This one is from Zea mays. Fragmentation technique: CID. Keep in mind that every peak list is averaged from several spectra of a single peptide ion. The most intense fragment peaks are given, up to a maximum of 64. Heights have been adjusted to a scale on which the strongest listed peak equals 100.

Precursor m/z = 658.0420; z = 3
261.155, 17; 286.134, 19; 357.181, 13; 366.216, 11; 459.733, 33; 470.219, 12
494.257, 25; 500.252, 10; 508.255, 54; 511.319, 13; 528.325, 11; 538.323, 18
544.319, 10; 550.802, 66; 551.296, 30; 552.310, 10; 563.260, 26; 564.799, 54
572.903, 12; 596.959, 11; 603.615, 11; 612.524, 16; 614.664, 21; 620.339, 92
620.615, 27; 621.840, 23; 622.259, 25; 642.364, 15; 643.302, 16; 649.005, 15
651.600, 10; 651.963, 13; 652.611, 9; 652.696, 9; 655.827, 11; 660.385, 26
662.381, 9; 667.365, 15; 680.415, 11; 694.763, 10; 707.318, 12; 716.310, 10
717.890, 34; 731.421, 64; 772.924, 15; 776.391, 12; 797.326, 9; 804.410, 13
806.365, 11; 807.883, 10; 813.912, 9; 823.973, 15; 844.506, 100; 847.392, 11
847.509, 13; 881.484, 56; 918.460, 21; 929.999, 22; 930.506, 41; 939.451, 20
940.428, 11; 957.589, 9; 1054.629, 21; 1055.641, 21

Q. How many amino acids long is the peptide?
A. It contains 18 residues.

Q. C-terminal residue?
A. The residue is lysine (K).

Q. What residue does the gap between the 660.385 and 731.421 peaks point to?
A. Delta = 71.036; match: alanine (A) (residue mass 71.037).

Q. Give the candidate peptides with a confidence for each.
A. LPDLVEHNPLIAVDVLSK
Certainty: very high
Alternatives: none in contention

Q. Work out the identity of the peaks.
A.
286.134 internal AVD
366.216 y(7)++
459.733 b(8)++
508.255 b(9)++
538.323 b(5)
564.799 b(10)++
620.339 y(17)+++
642.364 y(6)-H2O
660.385 y(6)
667.365 b(6)
717.890 y(13)++
731.421 y(7)
804.410 b(7)
823.973 y(15)++
844.506 y(8)
881.484 y(16)++
918.460 b(8)
929.999 y(17)++
930.506 y(17)++ M+1
957.589 y(9)
1054.629 y(10)
1055.641 y(10) M+1